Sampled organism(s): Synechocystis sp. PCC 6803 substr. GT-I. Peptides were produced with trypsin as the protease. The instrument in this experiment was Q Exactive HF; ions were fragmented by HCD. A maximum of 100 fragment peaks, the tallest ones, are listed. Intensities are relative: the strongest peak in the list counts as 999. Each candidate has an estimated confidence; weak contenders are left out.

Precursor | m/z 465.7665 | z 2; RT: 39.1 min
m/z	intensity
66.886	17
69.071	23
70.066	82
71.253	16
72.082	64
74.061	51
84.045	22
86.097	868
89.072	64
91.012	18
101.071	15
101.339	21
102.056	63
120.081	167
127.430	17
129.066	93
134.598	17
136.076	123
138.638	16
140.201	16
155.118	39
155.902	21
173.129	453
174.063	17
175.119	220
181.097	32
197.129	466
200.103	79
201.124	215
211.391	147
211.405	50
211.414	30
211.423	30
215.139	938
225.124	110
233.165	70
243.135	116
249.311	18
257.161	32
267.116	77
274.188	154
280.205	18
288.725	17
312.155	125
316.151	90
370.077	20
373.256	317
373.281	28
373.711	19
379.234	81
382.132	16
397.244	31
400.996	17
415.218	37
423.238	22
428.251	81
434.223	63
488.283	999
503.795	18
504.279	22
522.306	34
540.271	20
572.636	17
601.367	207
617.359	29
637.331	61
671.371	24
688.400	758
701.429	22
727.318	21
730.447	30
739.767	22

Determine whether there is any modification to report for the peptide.
No modifications to list.

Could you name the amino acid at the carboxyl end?
R, that is, arginine.

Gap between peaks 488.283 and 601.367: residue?
With a residue mass of 113.084, leucine or isoleucine (L/I) matches the gap of 113.084.

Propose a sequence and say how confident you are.
EISIDVVR
Confidence in the match: confident, 99%

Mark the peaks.
175.119 → y1 +R
274.188 → y2 +V
373.256 → y3 +V
488.283 → y4 +D
601.367 → y5 +I
688.400 → y6 +S
243.135 → b2 +EI
257.161 → y2-NH3
671.371 → y6-NH3
225.124 → b2-H2O
312.155 → b3-H2O
540.271 → b5-H2O
102.056 → a1
215.139 → a2
173.129 → internal IS-CO
201.124 → internal IS
316.151 → internal SID
415.218 → internal SIDV
72.082 → imm. V
84.045 → imm. E-H2O
86.097 → imm. L/I

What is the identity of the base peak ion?
You are looking at y4 at m/z 488.283, which corresponds to the last 4 residues (DVVR), charge 1+.

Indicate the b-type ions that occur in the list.
b2.

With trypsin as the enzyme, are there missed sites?
None.